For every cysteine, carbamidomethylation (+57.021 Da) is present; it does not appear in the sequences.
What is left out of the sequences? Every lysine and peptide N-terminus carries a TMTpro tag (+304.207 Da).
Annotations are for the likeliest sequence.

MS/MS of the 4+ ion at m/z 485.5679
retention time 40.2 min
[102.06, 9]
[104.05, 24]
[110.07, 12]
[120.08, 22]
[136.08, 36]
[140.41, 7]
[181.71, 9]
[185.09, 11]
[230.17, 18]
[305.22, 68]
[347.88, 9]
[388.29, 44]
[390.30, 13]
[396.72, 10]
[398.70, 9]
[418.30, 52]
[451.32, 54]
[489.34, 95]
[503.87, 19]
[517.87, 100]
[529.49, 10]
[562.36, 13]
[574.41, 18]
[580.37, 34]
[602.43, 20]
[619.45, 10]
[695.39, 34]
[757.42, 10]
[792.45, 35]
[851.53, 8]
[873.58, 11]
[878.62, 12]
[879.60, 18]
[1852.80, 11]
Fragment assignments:
- 451.32: y1
- 580.37: y2
- 695.39: y3
- 792.45: y4
- 396.72: y4²⁺
- 418.30: b1
- 489.34: b2
- 517.87: b4²⁺
- 574.41: b5²⁺
- 562.36: y2-H2O
- 390.30: a1
- 102.06: immonium E
- 305.22: tag ion
Plausible peptides:
* LAIKLPDEK	high
Elemental formula: C71[13C]21H158N14[15N]6O23 | Theoretical neutral mass: 1938.2335 Da | Error: +4.6 ppm | Share of listed intensity explained: 62% | Protein match: ATP-dependent 6-phosphofructokinase, platelet type (Pfkp, Q9WUA3) | Measured neutral mass: 1938.242 Da

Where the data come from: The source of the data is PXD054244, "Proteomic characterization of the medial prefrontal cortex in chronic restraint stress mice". The sample analysed here came from Mus musculus. Sample conditions: material: medial prefrontal cortex. The protein sample was treated with trypsin for digestion. Which instrument? Orbitrap Fusion Lumos.